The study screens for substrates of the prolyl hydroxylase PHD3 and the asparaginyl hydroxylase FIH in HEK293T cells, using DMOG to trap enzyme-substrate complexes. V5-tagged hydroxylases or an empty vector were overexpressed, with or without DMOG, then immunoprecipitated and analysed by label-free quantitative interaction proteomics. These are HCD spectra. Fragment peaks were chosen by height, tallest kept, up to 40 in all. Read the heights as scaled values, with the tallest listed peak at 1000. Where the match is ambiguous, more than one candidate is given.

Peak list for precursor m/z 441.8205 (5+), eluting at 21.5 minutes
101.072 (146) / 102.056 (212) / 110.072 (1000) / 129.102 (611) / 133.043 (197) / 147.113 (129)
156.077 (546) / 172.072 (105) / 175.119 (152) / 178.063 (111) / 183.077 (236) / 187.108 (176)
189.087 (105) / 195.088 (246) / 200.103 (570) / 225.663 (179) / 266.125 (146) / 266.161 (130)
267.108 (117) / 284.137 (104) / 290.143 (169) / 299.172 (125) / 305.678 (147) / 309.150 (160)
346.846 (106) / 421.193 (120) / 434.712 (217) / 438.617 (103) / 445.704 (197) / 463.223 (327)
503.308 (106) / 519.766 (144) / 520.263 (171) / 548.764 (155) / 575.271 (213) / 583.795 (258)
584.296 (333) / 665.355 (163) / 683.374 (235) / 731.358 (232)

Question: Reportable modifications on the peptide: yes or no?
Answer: Yes, the peptide bears carbamidomethylation on C5.

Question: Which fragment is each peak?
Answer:
- imm. H, 110.072
- y1, 156.077
- y12^2+ M+1, 584.296
- y9^2+, 463.223
- y12^2+, 583.795
- int(GH), 195.088
- y7, 731.358
- y8^2+, 434.712
- y5, 575.271
- imm. E, 102.056
- imm. C(cam), 133.043
- y10^2+ M+1, 520.263
- y8^3+, 290.143
- y9^3+, 309.150
- b10^2+, 548.764
- imm. Q, 101.072
- y2-H2O, 266.125
- y10^2+, 519.766
- b2, 266.161
- int(GALG), 299.172
- y3, 421.193
- y2-NH3, 267.108
- y10^3+, 346.846
- y2, 284.137

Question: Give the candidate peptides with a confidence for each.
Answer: HKLVC[Carbamidomethyl]QGSEGALGHGVGPHQH, probability 98%

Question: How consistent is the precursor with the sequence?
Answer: +0.2 ppm, based on a calculated m/z of 441.8204.

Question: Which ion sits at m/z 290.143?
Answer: It is y8^3+ at m/z 290.143: the last 8 residues (HGVGPHQH), charge 3+.

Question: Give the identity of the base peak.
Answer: That's imm. H at m/z 110.072, in other words the immonium ion of histidine.

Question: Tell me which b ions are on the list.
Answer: b2 and b10.